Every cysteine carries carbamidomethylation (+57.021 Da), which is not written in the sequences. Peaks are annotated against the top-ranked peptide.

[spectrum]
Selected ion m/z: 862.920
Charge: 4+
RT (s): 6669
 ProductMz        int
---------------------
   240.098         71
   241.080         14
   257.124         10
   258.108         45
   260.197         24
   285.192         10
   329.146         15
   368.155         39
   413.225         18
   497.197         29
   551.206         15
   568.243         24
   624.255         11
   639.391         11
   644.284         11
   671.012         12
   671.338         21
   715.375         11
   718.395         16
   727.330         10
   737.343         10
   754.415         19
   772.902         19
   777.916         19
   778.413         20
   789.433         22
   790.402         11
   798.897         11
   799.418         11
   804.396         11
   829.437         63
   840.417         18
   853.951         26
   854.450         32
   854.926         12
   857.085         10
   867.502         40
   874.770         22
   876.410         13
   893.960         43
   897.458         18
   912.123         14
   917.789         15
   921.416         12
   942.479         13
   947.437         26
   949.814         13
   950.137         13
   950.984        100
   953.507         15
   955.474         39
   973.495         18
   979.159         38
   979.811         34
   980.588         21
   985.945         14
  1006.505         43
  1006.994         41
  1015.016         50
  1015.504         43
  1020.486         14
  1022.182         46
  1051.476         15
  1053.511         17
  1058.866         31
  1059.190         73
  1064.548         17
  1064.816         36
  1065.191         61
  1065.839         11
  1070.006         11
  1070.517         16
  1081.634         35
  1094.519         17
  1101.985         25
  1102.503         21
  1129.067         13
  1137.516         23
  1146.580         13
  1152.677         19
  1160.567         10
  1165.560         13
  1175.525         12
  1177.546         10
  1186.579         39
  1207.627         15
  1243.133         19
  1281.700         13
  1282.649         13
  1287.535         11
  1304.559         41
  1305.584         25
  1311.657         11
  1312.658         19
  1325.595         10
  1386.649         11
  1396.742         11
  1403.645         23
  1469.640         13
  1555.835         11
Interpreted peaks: 240.098 -> b2-H2O | 258.108 -> b2 | 1304.559 -> b11-H2O | 368.155 -> b3-H2O | 497.197 -> b4-H2O | 947.437 -> b8-H2O | 260.197 -> y2 | 568.243 -> b5-H2O | 1403.645 -> b12-H2O | 789.433 -> y7 | 1064.548 -> y27³⁺ | 718.395 -> y6 | 241.080 -> b2-NH3 | 1175.525 -> b10-H2O | 715.375 -> y12²⁺ | 1160.567 -> y10
Proposed peptide: EQQEAIEHIDEVQNEINRLNEQASEEILK
Probability: 60%
Lower-ranked matches: anything else, probability 40%
Looks chimeric with: GIGTDEATIIDIITHR (2+), giving 413.225 -> y3 | 639.391 -> y5 | 644.284 -> b7 | 754.415 -> y6 | 867.502 -> y7 | 980.588 -> y8 | 1081.634 -> y9 | 1152.677 -> y10 | 1396.742 -> y12

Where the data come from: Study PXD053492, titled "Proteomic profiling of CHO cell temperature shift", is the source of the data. The biological source of the sample is Cricetulus griseus. Recorded for this sample: strain: CHO-K1 (monoclonal antibody producing); material: cells; medium: SFM-II; treatment: 37 °C (no shift). Protein cleavage by trypsin. Acquisition: HCD on Orbitrap Eclipse.